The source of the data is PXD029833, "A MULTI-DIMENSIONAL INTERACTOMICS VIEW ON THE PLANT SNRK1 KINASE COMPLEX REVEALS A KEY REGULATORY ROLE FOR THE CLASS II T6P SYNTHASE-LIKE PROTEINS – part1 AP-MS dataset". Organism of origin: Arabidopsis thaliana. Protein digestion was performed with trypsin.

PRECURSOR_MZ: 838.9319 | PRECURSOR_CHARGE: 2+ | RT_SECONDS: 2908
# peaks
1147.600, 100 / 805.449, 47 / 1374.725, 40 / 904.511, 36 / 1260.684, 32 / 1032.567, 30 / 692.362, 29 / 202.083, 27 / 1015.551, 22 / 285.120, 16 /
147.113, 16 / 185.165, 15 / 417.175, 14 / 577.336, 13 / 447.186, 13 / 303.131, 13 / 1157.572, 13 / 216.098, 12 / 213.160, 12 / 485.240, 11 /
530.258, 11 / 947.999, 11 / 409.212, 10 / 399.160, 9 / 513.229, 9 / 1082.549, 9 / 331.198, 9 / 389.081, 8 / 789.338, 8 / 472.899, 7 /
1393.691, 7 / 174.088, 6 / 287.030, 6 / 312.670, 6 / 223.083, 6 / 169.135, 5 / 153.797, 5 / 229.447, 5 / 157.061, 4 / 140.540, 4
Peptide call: NSTNIDQVIDW[+31.9898]LVK
Estimated probability: 85%
Lower-ranked matches: none of these 15%
Molecular formula: C73H117N19O26
Calculated mass: 1675.8417 Da
Precursor mass error: +4.5 ppm
Bonds covered: 10 of 13
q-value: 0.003
Neutral mass: 1675.849 Da
Order not fixed by the main ion series: N1-S2, W11-V13
Peak identities: 147.113: y1; 577.336: y4; 692.362: y5; 805.449: y6; 904.511: y7; 1032.567: y8; 1147.600: y9; 1260.684: y10; 1374.725: y11; 202.083: b2; 303.131: b3; 417.175: b4; 530.258: b5; 1015.551: y8-NH3; 285.120: b3-H2O; 399.160: b4-H2O; 513.229: b5-NH3; 174.088: a2; 185.165: internal VI-CO; 213.160: internal VI; 216.098: internal TN; 447.186: internal IDW[+31.9898]